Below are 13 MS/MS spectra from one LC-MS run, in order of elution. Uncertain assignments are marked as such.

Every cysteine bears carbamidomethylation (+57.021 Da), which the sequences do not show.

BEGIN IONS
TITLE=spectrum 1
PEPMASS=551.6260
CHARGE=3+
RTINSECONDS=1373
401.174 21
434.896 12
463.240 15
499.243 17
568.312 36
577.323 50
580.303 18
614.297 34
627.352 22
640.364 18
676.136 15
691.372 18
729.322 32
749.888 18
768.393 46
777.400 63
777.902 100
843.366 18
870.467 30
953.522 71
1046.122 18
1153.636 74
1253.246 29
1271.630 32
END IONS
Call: VGDEVTVEVLRGDHK
Conf.: fairly high, 90%
Runners-up: none close
Modifications: none; Molecular formula: C70H117N21O25; Matched intensity: 59%
Assigned peaks: 953.522 -> y8; 1153.636 -> y10; 577.323 -> y10^2; 691.372 -> y12^2; 777.400 -> y14^2; 401.174 -> b4; 568.312 -> y10-H2O^2; 768.393 -> y14-H2O^2; 777.902 -> y14^2 iso1

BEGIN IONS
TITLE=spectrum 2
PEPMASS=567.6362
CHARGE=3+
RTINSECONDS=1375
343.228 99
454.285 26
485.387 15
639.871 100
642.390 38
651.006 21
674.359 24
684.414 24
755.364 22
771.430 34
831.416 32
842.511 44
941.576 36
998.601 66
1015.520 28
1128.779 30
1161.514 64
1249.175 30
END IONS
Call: AKEILMDESNVQPVK
Conf.: fairly high, 90%
Runners-up: none close
Modifications: none; Molecular formula: C73H125N19O25S; Matched intensity: 25%
Assigned peaks: 343.228 -> y3; 684.414 -> y6; 771.430 -> y7; 1015.520 -> y9

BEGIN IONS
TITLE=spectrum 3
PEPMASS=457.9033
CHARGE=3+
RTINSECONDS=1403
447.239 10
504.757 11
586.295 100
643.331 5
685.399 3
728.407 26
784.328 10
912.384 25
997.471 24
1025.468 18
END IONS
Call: SLYDRYGEAGLK
Conf.: fairly high, 90%
Runners-up: none close
Modifications: none; Molecular formula: C61H94N16O20; Matched intensity: 52%
Assigned peaks: 447.239 -> y8^2; 504.757 -> y9^2; 586.295 -> y10^2

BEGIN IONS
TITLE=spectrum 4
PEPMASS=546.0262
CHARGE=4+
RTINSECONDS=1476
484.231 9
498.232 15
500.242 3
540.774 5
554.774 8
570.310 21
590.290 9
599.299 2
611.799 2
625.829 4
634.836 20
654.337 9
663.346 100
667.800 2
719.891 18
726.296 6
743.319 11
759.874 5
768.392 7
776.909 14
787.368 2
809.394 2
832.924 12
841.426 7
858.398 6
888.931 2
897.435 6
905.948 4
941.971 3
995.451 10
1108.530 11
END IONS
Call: IADAEENLGESEVREAHLAK
Conf.: fairly high, 90%
Runners-up: none close
Modifications: none; Molecular formula: C91H149N27O35; Matched intensity: 73%
Assigned peaks: 570.310 -> y10^2; 634.836 -> y11^2; 663.346 -> y12^2; 719.891 -> y13^2; 776.909 -> y14^2; 841.426 -> y15^2; 905.948 -> y16^2; 500.242 -> b5; 743.319 -> b7; 625.829 -> y11-H2O^2; 654.337 -> y12-H2O^2; 768.392 -> y14-NH3^2; 832.924 -> y15-NH3^2; 897.435 -> y16-NH3^2; 726.296 -> b7-NH3

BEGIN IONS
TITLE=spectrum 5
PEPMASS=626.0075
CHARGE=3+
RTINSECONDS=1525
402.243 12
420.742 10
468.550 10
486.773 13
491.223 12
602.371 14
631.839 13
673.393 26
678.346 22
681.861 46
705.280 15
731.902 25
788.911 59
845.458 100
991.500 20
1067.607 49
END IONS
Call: SVIDVTGHGTHVASIVAGR
Conf.: fairly high, 90%
Runners-up: none close
Modifications: none; Molecular formula: C80H134N26O26; Matched intensity: 69%
Assigned peaks: 402.243 -> y4; 602.371 -> y6; 673.393 -> y7; 1067.607 -> y11; 681.861 -> y14^2; 788.911 -> y16^2; 845.458 -> y17^2

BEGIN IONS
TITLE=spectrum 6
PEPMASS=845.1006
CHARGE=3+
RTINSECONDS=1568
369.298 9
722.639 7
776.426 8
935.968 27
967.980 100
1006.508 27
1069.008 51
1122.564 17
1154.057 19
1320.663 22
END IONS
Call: LLAVSDPNQM(ox)KTNVTETSAADLAK
Conf.: fairly high, 90%
Runners-up: none close
Modifications: oxidation on M10; Molecular formula: C106H181N29O40S; Matched intensity: 79%
Assigned peaks: 776.426 -> y8; 1006.508 -> y10; 1320.663 -> y13; 967.980 -> y18^2; 1069.008 -> y20^2; 1154.057 -> y22^2

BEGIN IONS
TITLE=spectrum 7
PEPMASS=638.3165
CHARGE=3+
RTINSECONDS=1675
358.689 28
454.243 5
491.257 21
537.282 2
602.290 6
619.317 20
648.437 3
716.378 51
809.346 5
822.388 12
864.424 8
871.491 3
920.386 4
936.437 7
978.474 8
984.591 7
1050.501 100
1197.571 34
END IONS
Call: ANYRPYGIDFPQGTTGR
Conf.: fairly high, 90%
Runners-up: none close
Modifications: none; Molecular formula: C85H125N25O26; Matched intensity: 89%
Assigned peaks: 491.257 -> y5; 619.317 -> y6; 716.378 -> y7; 358.689 -> y7^2; 978.474 -> y9; 864.424 -> y15^2; 822.388 -> b7; 1050.501 -> b9; 1197.571 -> b10; 602.290 -> y6-NH3

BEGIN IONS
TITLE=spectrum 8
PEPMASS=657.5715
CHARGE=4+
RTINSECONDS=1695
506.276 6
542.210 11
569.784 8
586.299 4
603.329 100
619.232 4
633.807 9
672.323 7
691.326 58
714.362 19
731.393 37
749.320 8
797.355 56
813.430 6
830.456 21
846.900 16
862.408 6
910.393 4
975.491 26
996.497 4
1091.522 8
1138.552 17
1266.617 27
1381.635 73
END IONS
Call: GGGGGYLAVSSPVSGDKAYASENEVQK
Conf.: low, 60%
Runners-up: none close
Assigned peaks: 1138.552 -> y10; 569.784 -> y10^2; 1266.617 -> y11; 633.807 -> y11^2; 1381.635 -> y12; 691.326 -> y12^2; 862.408 -> b19^2; 714.362 -> b9-H2O

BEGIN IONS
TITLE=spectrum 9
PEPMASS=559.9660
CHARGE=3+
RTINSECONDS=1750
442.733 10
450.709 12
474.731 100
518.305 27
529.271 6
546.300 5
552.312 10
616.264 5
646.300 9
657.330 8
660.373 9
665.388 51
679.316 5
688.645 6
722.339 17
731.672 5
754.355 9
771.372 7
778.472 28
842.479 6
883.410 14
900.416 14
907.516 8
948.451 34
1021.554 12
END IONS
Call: KSANQQNEILEYLK
Conf.: fairly high, 90%
Runners-up: none close
Modifications: none; Molecular formula: C73H120N20O25; Matched intensity: 37%
Assigned peaks: 665.388 -> y5; 778.472 -> y6; 907.516 -> y7; 1021.554 -> y8; 529.271 -> b5; 657.330 -> b6; 771.372 -> b7; 900.416 -> b8; 450.709 -> b8^2; 754.355 -> b7-NH3

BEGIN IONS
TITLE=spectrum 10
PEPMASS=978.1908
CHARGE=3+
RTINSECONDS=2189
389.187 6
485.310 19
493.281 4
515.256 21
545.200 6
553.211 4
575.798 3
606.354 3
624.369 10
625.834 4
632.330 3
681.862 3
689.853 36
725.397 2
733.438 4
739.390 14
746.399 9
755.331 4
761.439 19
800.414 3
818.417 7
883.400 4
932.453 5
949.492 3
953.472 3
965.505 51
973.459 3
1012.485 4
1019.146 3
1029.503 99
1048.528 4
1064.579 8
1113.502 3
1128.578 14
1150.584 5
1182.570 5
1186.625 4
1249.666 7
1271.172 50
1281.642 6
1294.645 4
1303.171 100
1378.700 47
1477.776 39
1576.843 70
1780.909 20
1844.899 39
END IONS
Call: LTIPVNTVIHPEYVEVVPNEGM(ox)PLQK
Conf.: fairly high, 90%
Runners-up: none close
Modifications: oxidation on M22; Molecular formula: C133H214N32O40S; Matched intensity: 58%
Assigned peaks: 485.310 -> y4; 818.417 -> y7; 932.453 -> y8; 1029.503 -> y9; 515.256 -> y9^2; 1128.578 -> y10; 1844.899 -> y16; 1303.171 -> y23^2; 965.505 -> y9-CH4SO; 1012.485 -> y9-NH3; 1064.579 -> y10-CH4SO; 1780.909 -> y16-CH4SO; 1271.172 -> y23-CH4SO^2; 1294.645 -> y23-NH3^2; 545.200 -> internal PNEGM(ox); 624.369 -> internal PVNTVI

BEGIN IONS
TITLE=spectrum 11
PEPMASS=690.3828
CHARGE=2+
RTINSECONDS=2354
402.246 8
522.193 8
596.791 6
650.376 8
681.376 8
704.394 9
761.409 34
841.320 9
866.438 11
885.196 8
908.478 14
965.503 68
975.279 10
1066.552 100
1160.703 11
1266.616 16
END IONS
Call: ISITGFGSLLSER
Conf.: fairly high, 90%
Runners-up: none close
Modifications: none; Molecular formula: C61H102N16O20; Matched intensity: 71%
Assigned peaks: 704.394 -> y6; 761.409 -> y7; 908.478 -> y8; 965.503 -> y9; 1066.552 -> y10; 681.376 -> p-H2O^2

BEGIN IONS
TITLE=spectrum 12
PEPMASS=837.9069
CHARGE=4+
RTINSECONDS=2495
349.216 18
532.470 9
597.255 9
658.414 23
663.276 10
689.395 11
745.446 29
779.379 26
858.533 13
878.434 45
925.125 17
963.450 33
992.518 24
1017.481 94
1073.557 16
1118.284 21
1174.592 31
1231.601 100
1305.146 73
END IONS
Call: NAIYDYFDSNYSNKFEKFEDLSPIVTTK
Conf.: fairly high, 90%
Runners-up: none close
Modifications: none; Molecular formula: C154H222N34O50; Matched intensity: 58%
Assigned peaks: 658.414 -> y6; 745.446 -> y7; 858.533 -> y8; 1073.557 -> y18^2; 1231.601 -> y21^2; 1305.146 -> y22^2; 1017.481 -> y25^3

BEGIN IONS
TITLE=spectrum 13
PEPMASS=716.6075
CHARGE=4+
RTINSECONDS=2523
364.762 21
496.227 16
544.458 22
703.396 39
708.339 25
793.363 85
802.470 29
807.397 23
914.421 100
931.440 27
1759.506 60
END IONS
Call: GVHVAEDVAKDYEDGLEYAVAESVIGK
Conf.: low, 60%
Runners-up: none close
Assigned peaks: 703.396 -> y7; 802.470 -> y8; 708.339 -> b7; 807.397 -> b8; 793.363 -> b15^2; 914.421 -> b17^2

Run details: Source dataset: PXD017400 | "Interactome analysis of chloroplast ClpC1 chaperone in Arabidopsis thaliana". Sample from Arabidopsis thaliana. Experimental condition: material: rosette leaf, StrepTactin affinity eluate. The digestion used trypsin. Which instrument? Q Exactive.